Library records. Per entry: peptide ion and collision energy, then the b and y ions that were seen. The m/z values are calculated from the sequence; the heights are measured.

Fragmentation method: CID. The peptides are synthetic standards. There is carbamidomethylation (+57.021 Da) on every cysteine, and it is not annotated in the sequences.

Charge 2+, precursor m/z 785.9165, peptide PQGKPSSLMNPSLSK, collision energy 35
226.12 30 b2
283.14 30 b3
347.23 10 y3
411.24 150 b4
531.31 130 y5
532.28 40 y10(2+)
580.80 30 y11(2+)
595.32 30 b6
612.81 20 b12(2+)
644.85 30 y12(2+)
645.36 80 y6
669.35 30 b13(2+)
673.36 100 y13(2+)
682.35 10 b7
712.86 50 b14(2+)
737.39 30 y14(2+)
776.40 480 y7
795.44 20 b8
889.48 30 y8
926.48 60 b9
976.51 30 y9
1040.52 140 b10
1063.55 30 y10
1160.60 999 y11
1224.60 10 b12
1288.69 20 y12
1337.69 50 b13
1345.71 110 y13
1424.72 20 b14

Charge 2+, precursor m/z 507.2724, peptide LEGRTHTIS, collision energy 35
219.13 32 y2
243.13 54 b2
279.65 32 y5(2+)
320.18 64 y3
347.69 21 b6(2+)
386.21 129 y7(2+)
398.21 473 b7(2+)
450.73 43 y8(2+)
454.75 999 b8(2+)
456.26 21 b4
457.24 54 y4
557.30 54 b5
558.29 21 y5
694.36 150 b6
771.41 118 y7
795.41 64 b7
900.45 21 y8

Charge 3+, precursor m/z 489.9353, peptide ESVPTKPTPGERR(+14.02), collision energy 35
173.12 20 y2(2+)
189.13 40 y1
217.08 20 b2
316.15 10 b3
345.24 10 y2
365.20 30 y6(2+)
413.73 60 y7(2+)
420.73 30 b8(2+)
469.25 250 b9(2+)
474.28 10 y3
477.78 350 y8(2+)
528.30 40 y9(2+)
531.30 20 y4
576.83 999 y10(2+)
626.36 30 y11(2+)
640.34 230 b12(2+)
669.88 20 y12(2+)
729.40 10 y6

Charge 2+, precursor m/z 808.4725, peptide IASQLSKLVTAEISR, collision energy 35
262.15 30 y2
272.16 10 b3
375.24 110 y3
400.22 140 b4
504.28 90 y4
508.81 30 y9(2+)
513.30 100 b5
552.32 40 y10(2+)
556.84 20 b11(2+)
575.31 180 y5
600.34 80 b6
608.87 50 y11(2+)
621.36 30 b12(2+)
672.90 80 y12(2+)
676.36 599 y6
677.90 30 b13(2+)
716.41 749 y13(2+)
721.42 40 b14(2+)
728.43 120 b7
751.93 360 y14(2+)
775.43 799 y7
841.51 240 b8
888.51 999 y8
940.58 250 b9
1016.61 440 y9
1041.63 60 b10
1103.64 989 y10
1112.67 50 b11
1216.73 280 y11
1241.71 100 b12
1344.78 30 y12
1354.79 40 b13
1431.82 30 y13
1441.83 20 b14

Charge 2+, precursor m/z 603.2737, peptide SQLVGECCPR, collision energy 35
216.10 220 b2
272.17 60 y2
329.18 410 b3
428.25 290 b4
432.20 90 y3
439.19 20 y7(2+)
485.27 40 b5
495.73 200 y8(2+)
559.76 10 y9(2+)
592.23 150 y4
614.31 40 b6
721.28 110 y5
774.35 40 b7
778.30 999 y6
877.37 460 y7
934.38 50 b8
990.45 320 y8

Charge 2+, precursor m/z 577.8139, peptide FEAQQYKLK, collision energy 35
260.20 120 y2
277.12 400 b2
348.16 100 b3
388.29 90 y3
404.24 10 y6(2+)
439.76 999 y7(2+)
476.21 50 b4
504.28 200 y8(2+)
551.36 250 y4
604.27 50 b5
679.41 300 y5
767.34 90 b6
807.47 210 y6
878.51 929 y7
895.43 60 b7
1007.55 50 y8
1008.51 270 b8

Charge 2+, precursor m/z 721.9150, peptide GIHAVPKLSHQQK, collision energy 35
275.17 20 y2
308.17 130 b3
379.21 260 b4
478.28 380 b5
532.81 10 y9(2+)
540.29 40 y4
575.33 20 b6
584.83 30 b11(2+)
627.32 70 y5
636.86 260 y11(2+)
648.86 100 b12(2+)
693.40 50 y12(2+)
703.42 150 b7
740.40 30 y6
816.51 20 b8
868.50 10 y7
903.54 20 b9
965.55 999 y8
1040.60 60 b10
1064.62 140 y9
1135.66 120 y10
1168.66 60 b11
1296.72 10 b12

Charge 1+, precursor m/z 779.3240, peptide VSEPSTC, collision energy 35
280.10 70 y2
367.13 40 y3
413.20 10 b4
464.18 999 y4
500.24 30 b5
593.22 100 y5
601.28 140 b6
680.26 10 y6

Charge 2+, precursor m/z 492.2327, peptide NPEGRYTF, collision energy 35
166.09 170 y1
212.10 90 b2
267.13 80 y2
341.15 90 b3
359.17 20 b6(2+)
386.68 100 y6(2+)
398.17 10 b4
409.69 300 b7(2+)
430.20 20 y3
435.21 999 y7(2+)
554.27 30 b5
586.30 20 y4
643.32 350 y5
717.33 70 b6
772.36 170 y6
818.38 130 b7
869.42 20 y7

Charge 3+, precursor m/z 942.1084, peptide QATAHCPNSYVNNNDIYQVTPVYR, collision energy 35
338.18 50 y2
431.74 20 y7(2+)
437.25 20 y3
484.21 10 b9(2+)
509.25 20 b5
513.27 20 y8(2+)
534.30 839 y4
565.74 20 b10(2+)
615.27 20 b11(2+)
627.33 10 y10(2+)
635.35 999 y5
669.28 40 b6
672.29 10 b12(2+)
729.31 60 b13(2+)
734.42 370 y6
741.37 30 y12(2+)
786.34 30 b14(2+)
798.39 110 y13(2+)
843.85 260 b15(2+)
847.93 40 y14(2+)
862.48 430 y7
880.37 60 b8
900.39 410 b16(2+)
967.41 40 b9
972.98 170 y16(2+)
981.92 60 b17(2+)
1025.54 759 y8
1030.00 70 y17(2+)
1045.95 270 b18(2+)
1078.52 110 y18(2+)
1095.49 689 b19(2+)
1130.47 70 b10
1138.63 230 y9
1146.01 619 b20(2+)
1158.54 50 y19(2+)
1194.54 20 b21(2+)
1227.07 20 y20(2+)
1229.54 130 b11
1244.07 90 b22(2+)
1253.65 100 y10
1313.11 20 y22(2+)
1325.60 120 b23(2+)
1343.58 30 b12
1367.70 60 y11
1457.62 20 b13
1481.74 30 y12
1595.78 60 y13

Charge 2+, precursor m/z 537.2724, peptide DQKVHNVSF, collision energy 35
166.09 120 y1
244.09 270 b2
253.12 519 y2
304.66 20 b5(2+)
352.19 60 y3
361.68 130 b6(2+)
372.19 210 b3
411.22 509 b7(2+)
415.73 60 y7(2+)
454.73 749 b8(2+)
466.23 120 y4
471.26 999 b4
479.76 829 y8(2+)
603.29 270 y5
608.32 460 b5
702.36 170 y6
722.36 130 b6
821.43 689 b7
830.45 260 y7
908.46 50 b8

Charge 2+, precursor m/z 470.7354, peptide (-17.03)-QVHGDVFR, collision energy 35
175.12 60 y1
310.15 30 b6(2+)
322.19 110 y2
348.17 350 b3
365.69 959 y6(2+)
405.19 90 b4
415.22 10 y7(2+)
421.26 280 y3
520.22 190 b5
536.28 160 y4
593.30 999 y5
619.28 100 b6
730.36 30 y6
766.35 40 b7

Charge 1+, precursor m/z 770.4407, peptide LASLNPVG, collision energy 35
272.16 300 y3
385.24 80 b4
386.20 360 y4
499.29 999 y5
586.32 10 y6
596.34 100 b6
657.36 50 y7
695.41 549 b7